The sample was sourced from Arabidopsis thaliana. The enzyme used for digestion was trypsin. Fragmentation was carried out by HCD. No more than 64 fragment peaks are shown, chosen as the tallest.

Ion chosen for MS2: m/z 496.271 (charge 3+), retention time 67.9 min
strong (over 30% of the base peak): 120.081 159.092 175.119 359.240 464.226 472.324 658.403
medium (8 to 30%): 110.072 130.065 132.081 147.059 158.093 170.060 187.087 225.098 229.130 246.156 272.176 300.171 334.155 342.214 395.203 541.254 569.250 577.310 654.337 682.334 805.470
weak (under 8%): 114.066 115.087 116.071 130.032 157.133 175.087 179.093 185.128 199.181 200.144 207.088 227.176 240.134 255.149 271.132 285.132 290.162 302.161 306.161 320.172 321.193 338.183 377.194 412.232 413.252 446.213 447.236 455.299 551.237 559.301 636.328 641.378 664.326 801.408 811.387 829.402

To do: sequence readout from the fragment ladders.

The precursor ion at m/z 496.271 carries charge 3+, so its neutral mass is 1485.791 Da.

y fragments, read from the C-terminus, starting with one water and one proton (19.018):
y1 175.119: +156.101 = R
y2 246.156: +71.037 = A
y3 359.240: +113.084 = L/I
y4 472.324: +113.084 = L/I
y5 658.403: +186.079 = W
y6 805.470: +147.067 = F
From the last y ion to the intact peptide (MH+): 681.33 = a stretch that the mass alone does not identify

Starting from a proton (1.007), the b series reads from the N-terminus:
b2 225.098: +224.091 = possibly H + S
b3 338.183: +113.085 = L/I
b4 395.203: +57.020 = G
b ion 569.250: +174.047 = tentatively S + S
b ion 682.334: +113.084 = L/I
b ion 829.402: +147.068 = F

The steps fix [gap 224.091]LG[gap 174.047]LFWLLAR, where a mass stands for residues that they leave open. L stands for leucine or isoleucine, which have the same mass.

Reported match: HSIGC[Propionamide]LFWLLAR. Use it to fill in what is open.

- HS: calculated 224.091, observed 224.091
- C[Propionamide]: calculated 174.046, observed 174.047
Its calculated mass is 1485.791 Da, and the precursor gives 1485.791.

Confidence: 0.90
Peak labels:
y1 +R	175.119
y2 +A	246.156
y3 +L	359.240
y4 +L	472.324
y5 +W	658.403
y6 +F	805.470
b2 +HS	225.098
b3 +I	338.183
b4 +G	395.203
b5 +C[Propionamide]	569.250
b5 2+	285.132
b6 +L	682.334
b7 +F	829.402
y1-NH3	158.093
y2-NH3	229.130
y3-NH3	342.214
y4-NH3	455.299
y5-NH3	641.378
y5-NH3 2+	321.193
b2-H2O	207.088
b3-H2O	320.172
b4-H2O	377.194
b5-H2O	551.237
b6-H2O	664.326
b7-H2O	811.387
a5	541.254
a6	654.337
a7	801.408
internal-LA-CO	157.133
internal-LA	185.128
internal-LL-CO	199.181
internal-LL	227.176
internal-WL-CO	272.176
internal-WL	300.171
internal-FW-CO	306.161
internal-FW	334.155
internal-WLL	413.252
internal-LFW	447.236
imm. H	110.072
imm. F	120.081
imm. W	159.092